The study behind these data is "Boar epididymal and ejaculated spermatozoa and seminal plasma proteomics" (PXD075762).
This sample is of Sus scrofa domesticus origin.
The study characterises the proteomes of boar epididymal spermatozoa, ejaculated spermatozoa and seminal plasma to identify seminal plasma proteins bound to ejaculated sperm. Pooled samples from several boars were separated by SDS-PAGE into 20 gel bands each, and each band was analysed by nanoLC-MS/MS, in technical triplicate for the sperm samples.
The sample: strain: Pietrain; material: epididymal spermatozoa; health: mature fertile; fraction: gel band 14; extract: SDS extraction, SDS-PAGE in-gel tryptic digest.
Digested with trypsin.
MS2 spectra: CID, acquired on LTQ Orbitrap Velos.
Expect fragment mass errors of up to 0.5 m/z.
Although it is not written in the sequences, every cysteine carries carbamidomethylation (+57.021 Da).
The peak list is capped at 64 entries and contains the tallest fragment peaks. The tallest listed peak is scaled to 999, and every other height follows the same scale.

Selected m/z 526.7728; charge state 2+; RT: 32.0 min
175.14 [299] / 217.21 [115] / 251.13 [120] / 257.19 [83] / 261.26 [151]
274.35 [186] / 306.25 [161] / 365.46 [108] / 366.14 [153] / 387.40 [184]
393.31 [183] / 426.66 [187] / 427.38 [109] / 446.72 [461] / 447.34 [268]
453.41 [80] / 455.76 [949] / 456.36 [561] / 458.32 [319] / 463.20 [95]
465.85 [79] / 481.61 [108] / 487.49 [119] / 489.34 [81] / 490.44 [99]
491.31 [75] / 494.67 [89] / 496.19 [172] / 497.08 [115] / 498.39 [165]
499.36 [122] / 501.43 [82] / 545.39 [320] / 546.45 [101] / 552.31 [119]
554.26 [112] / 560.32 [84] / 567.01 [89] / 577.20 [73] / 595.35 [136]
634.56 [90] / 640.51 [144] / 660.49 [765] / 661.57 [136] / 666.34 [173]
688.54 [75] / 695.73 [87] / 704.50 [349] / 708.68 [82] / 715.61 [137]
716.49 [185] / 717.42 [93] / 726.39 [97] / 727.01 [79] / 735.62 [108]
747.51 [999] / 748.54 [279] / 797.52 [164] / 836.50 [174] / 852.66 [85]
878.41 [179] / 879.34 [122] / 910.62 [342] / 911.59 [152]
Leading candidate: AAYSDSALVR (99%)
Modified residues: none; Precursor mass error: +1.2 ppm; Share of listed intensity explained: 47%; Precursor neutral mass: 1051.531 Da; Residues the ladder does not order: none
Fragment ions: y1+ (175.14) | y2+ (274.35) | b3+ (306.25) | y3+ (387.40) | b4+ (393.31) | y8++ (455.76) | y4+ (458.32) | y5+ (545.39) | y5+ 13C (546.45) | b6-H2O+ (577.20) | b6+ (595.35) | y6+ (660.49) | y6+ 13C (661.57) | b7+ (666.34) | y7+ (747.51) | y7+ 13C (748.54) | y8+ (910.62) | y8+ 13C (911.59)